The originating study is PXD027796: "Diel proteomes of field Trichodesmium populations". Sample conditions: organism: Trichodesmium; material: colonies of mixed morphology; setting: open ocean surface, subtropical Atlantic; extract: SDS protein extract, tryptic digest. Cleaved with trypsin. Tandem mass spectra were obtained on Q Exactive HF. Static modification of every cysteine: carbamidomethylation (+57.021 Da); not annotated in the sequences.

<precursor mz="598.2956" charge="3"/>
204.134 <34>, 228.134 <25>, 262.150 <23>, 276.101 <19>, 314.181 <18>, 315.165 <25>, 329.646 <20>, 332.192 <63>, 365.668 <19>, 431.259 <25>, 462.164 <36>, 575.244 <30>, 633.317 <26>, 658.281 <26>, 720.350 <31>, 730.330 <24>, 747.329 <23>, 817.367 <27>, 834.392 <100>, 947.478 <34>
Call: M[Oxidation]QDAITAVINSSDVQGK (confidence 99%)
Matched intensity: 86%; Backbone bonds with an ion: 11 of 16; Measured neutral mass: 1791.865 Da; Residues the ladder does not order: M1-Q2, D3-A4, T6-A7, S12-D13, G16-K17
Annotation:
y2: 204.134
int. IN: 228.134
b2: 276.101
y3-H2O: 314.181
y3-NH3: 315.165
y3: 332.192
y4: 431.259
b4: 462.164
b5: 575.244
y6: 633.317
b6-H2O: 658.281
y7: 720.350
b7: 747.329
y8-NH3: 817.367
y8: 834.392
y9: 947.478